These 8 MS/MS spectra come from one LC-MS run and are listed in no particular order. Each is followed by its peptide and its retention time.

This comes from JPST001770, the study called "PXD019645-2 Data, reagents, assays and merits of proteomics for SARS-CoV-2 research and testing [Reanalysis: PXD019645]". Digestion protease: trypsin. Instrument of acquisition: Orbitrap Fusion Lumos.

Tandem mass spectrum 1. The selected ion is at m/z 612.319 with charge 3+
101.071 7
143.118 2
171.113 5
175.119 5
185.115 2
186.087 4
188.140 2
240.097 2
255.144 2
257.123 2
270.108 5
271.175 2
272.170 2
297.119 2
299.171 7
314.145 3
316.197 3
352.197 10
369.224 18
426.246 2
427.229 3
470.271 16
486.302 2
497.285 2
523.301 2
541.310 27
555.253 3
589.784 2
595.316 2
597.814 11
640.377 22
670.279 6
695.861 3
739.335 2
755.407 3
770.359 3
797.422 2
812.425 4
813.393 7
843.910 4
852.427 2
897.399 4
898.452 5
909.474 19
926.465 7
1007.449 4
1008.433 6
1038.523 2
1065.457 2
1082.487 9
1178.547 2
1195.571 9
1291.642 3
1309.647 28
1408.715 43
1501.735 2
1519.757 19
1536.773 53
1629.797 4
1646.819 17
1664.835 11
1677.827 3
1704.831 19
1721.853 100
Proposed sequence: IGQQVDREPGDVATPPR
Probability correct: 99%
Competing matches: none found
Fragment ions:
101.071  Q immonium
143.118  a2
171.113  b2
175.119  y1
185.115  y3++
186.087  int(GQ)
255.144  y2-NH3
257.123  int(QQ)
270.108  int(PGD)
271.175  a3
272.170  y2
299.171  b3
314.145  int(GQQ)
352.197  y3-NH3
369.224  y3
427.229  b4
470.271  y4
523.301  y5-H2O
541.310  y5
597.814  y11++
640.377  y6
695.861  y13-H2O++
755.407  y7
797.422  b7
812.425  y8
852.427  y16-H2O++
909.474  y9
926.465  b8
1038.523  y10
1178.547  b11-NH3
1195.571  b11
1291.642  y12-H2O
1309.647  y12
1408.715  y13
1519.757  y14-NH3
1536.773  y14
1646.819  y15-H2O
1664.835  y15
1704.831  y16-NH3
1721.853  y16
Eluted at 6.4 min

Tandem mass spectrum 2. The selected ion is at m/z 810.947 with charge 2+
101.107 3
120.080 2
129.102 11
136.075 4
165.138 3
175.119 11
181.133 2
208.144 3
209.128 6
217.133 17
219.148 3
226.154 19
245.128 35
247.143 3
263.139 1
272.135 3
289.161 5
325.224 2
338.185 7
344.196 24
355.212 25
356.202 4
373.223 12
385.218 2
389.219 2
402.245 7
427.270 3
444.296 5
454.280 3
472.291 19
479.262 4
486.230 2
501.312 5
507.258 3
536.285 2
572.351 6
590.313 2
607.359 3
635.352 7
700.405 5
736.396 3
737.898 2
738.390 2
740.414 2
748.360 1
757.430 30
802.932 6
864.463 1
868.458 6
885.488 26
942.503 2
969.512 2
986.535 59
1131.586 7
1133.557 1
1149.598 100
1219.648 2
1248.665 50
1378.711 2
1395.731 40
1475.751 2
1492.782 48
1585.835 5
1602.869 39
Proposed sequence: KPFVYTQGQAVLNR
Probability correct: 99%
Competing matches: none found
Fragment ions:
101.107  a1
120.080  F immonium
136.075  Y immonium
175.119  y1
208.144  b2-H2O
209.128  b2-NH3
217.133  int(PF-CO)
219.148  int(FV-CO)
226.154  b2
245.128  int(PF)
247.143  int(FV)
263.139  int(VY)
272.135  y2-NH3
289.161  y2
344.196  int(PFV)
355.212  b3-H2O
373.223  b3
385.218  y3-NH3
402.245  y3
444.296  a4
454.280  b4-H2O
472.291  b4
501.312  y4
507.258  int(PFVY)
572.351  y5
607.359  a5
635.352  b5
700.405  y6
736.396  b6
737.898  y13-H2O++
738.390  y13-NH3++
757.430  y7
864.463  b7
868.458  y8-NH3
885.488  y8
969.512  y9-NH3
986.535  y9
1131.586  y10-H2O
1149.598  y10
1219.648  b11
1248.665  y11
1378.711  y12-NH3
1395.731  y12
1475.751  y13-NH3
1492.782  y13
Eluted at 8.1 min

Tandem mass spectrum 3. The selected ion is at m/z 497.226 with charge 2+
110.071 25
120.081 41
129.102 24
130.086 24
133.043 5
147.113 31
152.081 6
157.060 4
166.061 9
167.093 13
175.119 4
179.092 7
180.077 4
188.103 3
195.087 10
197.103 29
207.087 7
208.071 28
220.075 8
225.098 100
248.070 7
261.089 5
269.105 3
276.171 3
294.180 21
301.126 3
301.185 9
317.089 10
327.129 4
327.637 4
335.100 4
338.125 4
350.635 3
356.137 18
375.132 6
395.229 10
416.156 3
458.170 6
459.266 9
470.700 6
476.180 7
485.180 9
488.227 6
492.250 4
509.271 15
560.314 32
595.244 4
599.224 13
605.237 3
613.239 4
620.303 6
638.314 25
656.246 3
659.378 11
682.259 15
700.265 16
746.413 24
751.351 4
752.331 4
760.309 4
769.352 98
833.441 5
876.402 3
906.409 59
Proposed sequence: SHMENTFK
Probability correct: 99%
Competing matches: none found
Fragment ions:
110.071  H immonium
120.081  F immonium
129.102  y1-H2O
130.086  y1-NH3
147.113  y1
197.103  a2
207.087  b2-H2O
225.098  b2
261.089  int(ME)
269.105  int(HM)
276.171  y2-H2O
294.180  y2
338.125  b3-H2O
350.635  b6++
356.137  b3
375.132  int(MEN)
395.229  y3
476.180  int(MENT)
485.180  b4
488.227  precursor-H2O++
492.250  y4-NH3
509.271  y4
599.224  b5
620.303  y5-H2O
638.314  y5
682.259  b6-H2O
700.265  b6
751.351  y6-H2O
752.331  y6-NH3
769.352  y6
906.409  y7
Eluted at 4.1 min

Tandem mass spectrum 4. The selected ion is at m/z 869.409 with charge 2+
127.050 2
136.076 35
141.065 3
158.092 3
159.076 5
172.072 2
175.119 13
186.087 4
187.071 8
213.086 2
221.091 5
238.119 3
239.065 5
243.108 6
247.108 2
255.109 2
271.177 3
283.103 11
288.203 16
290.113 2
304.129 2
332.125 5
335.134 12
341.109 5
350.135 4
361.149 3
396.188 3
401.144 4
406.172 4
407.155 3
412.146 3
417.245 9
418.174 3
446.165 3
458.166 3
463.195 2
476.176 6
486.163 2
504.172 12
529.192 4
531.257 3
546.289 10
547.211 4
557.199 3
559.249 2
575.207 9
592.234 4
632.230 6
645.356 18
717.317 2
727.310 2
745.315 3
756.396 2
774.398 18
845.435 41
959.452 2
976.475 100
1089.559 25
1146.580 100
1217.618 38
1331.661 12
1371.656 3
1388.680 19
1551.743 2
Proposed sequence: GEYGNAGIMAEVEELR
Probability correct: 99%
Competing matches: none found
Fragment ions:
136.076  Y immonium
158.092  y1-NH3
159.076  a2
172.072  int(GN)
175.119  y1
186.087  int(NA)
187.071  b2
221.091  int(YG)
243.108  int(GNA)
271.177  y2-NH3
288.203  y2
332.125  b3-H2O
335.134  int(YGN)
350.135  b3
406.172  int(YGNA)
407.155  b4
417.245  y3
504.172  b5-NH3
546.289  y4
575.207  b6-NH3
592.234  b6
632.230  b7-NH3
645.356  y5
745.315  b8-NH3
774.398  y6
845.435  y7
959.452  y8-NH3
976.475  y8
1089.559  y9
1146.580  y10
1217.618  y11
1331.661  y12
1371.656  y13-NH3
1388.680  y13
1551.743  y14
Eluted at 13.4 min

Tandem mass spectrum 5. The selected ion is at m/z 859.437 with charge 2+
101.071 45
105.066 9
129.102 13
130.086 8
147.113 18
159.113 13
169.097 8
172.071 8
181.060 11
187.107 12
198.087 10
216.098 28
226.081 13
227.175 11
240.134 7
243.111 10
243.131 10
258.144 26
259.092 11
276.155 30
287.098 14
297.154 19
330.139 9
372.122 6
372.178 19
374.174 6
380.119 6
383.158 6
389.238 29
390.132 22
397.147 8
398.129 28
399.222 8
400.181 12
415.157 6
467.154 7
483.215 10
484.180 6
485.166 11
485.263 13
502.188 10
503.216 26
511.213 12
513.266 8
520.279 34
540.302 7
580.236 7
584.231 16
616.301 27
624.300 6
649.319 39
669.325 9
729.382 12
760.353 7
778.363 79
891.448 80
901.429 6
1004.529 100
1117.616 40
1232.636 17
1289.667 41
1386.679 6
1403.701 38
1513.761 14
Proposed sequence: VSQNGDILIEEMIEK
Probability correct: 99%
Competing matches: none found
Fragment ions:
101.071  Q immonium
129.102  y1-H2O
130.086  y1-NH3
147.113  y1
159.113  a2
169.097  b2-H2O
172.071  int(NG)
187.107  b2
198.087  int(SQ-H2O)
216.098  int(SQ)
227.175  int(IL)
243.131  int(IE)
258.144  y2-H2O
259.092  int(EE)
276.155  y2
287.098  int(NGD)
297.154  b3-H2O
330.139  int(SQN)
372.122  int(EEM-H2O)
372.178  int(IEE)
374.174  int(EMI)
389.238  y3
390.132  int(EEM)
399.222  int(GDIL)
400.181  int(NGDI)
415.157  int(QNGD)
485.263  int(LIEE)
503.216  int(IEEM)
520.279  y4
584.231  b6-NH3
649.319  y5
760.353  y6-H2O
778.363  y6
891.448  y7
1004.529  y8
1117.616  y9
1232.636  y10
1289.667  y11
1386.679  y12-NH3
1403.701  y12
1513.761  y13-H2O
Eluted at 14.2 min

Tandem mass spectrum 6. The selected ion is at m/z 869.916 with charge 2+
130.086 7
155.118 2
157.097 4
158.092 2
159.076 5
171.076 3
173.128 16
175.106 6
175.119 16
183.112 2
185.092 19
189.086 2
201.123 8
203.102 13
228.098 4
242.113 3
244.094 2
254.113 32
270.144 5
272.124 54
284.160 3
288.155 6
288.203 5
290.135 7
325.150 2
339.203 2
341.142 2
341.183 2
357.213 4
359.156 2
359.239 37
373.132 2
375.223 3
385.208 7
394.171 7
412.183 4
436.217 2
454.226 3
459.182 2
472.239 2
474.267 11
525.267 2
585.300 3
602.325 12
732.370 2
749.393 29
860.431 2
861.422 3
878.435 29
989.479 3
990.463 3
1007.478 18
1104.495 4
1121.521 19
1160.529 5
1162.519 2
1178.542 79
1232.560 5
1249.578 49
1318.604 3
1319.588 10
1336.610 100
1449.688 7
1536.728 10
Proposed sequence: TTSISAGNEEFQDAIR
Probability correct: 99%
Competing matches: none found
Fragment ions:
158.092  y1-NH3
159.076  int(SA)
171.076  int(TS-H2O)
173.128  int(SI-CO)
175.106  a2
175.119  y1
183.112  int(SI-H2O)
185.092  b2-H2O
189.086  int(TS)
201.123  int(SI)
203.102  b2
244.094  int(NE)
270.144  int(SIS-H2O)
272.124  b3-H2O
288.155  int(SIS)
288.203  y2
290.135  b3
359.239  y3
385.208  b4-H2O
472.239  b5-H2O
474.267  y4
585.300  y5-NH3
602.325  y5
732.370  y6-NH3
749.393  y6
860.431  y7-H2O
878.435  y7
1007.478  y8
1104.495  y9-NH3
1121.521  y9
1160.529  y10-H2O
1178.542  y10
1232.560  y11-NH3
1249.578  y11
1318.604  y12-H2O
1319.588  y12-NH3
1336.610  y12
1449.688  y13
1536.728  y14
Eluted at 10.0 min

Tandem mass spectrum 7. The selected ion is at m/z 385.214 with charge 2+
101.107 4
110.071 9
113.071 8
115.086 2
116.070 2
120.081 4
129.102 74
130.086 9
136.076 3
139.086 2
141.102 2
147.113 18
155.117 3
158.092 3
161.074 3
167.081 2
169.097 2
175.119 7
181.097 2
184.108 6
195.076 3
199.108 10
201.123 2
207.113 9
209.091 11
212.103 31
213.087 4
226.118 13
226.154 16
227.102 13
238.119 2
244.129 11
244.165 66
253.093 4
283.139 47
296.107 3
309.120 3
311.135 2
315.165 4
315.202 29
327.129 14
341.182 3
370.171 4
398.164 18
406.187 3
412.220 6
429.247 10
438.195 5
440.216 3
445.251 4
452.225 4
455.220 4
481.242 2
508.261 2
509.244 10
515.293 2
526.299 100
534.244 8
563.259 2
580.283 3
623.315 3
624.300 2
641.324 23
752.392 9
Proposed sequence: KDPNAPK
Probability correct: 99%
Competing matches: none found
Fragment ions:
101.107  a1
129.102  y1-H2O
130.086  y1-NH3
141.102  int(AP-CO)
147.113  y1
169.097  int(AP)
184.108  int(PN-CO)
212.103  int(PN)
213.087  int(DP)
226.118  b2-H2O
226.154  y2-H2O
227.102  b2-NH3
244.129  b2
244.165  y2
283.139  int(PNA)
315.202  y3
327.129  int(DPN)
341.182  b3
398.164  int(DPNA)
412.220  y4-NH3
429.247  y4
438.195  b4-NH3
455.220  b4
526.299  y5
623.315  b6
624.300  y6-NH3
641.324  y6
Eluted at 3.4 min

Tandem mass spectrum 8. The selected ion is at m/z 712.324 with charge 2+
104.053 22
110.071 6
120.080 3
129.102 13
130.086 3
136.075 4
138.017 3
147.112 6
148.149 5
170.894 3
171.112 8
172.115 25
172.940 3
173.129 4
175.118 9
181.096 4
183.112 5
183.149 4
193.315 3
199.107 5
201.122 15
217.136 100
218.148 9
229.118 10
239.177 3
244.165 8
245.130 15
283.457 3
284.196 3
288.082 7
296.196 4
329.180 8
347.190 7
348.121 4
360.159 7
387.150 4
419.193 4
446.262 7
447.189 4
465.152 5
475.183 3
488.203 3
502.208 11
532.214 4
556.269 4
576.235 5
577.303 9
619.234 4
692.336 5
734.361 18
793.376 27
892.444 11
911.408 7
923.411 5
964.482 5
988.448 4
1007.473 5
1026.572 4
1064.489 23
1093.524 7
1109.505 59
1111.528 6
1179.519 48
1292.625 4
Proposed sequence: MLDGDVTDMVEAK
Probability correct: 99%
Competing matches: none found
Fragment ions:
104.053  M immonium
129.102  y1-H2O
130.086  y1-NH3
147.112  y1
201.122  y2-NH3
217.136  a2
218.148  y2
229.118  int(LD)
245.130  b2
288.082  int(DGD)
329.180  y3-H2O
347.190  y3
348.121  int(TDM)
360.159  b3
387.150  int(DGDV)
446.262  y4
447.189  int(VTDM)
475.183  int(DMVE)
532.214  b5
577.303  y5
692.336  y6
793.376  y7
892.444  y8
1007.473  y9
1064.489  y10
1179.519  y11
1292.625  y12
Eluted at 11.5 min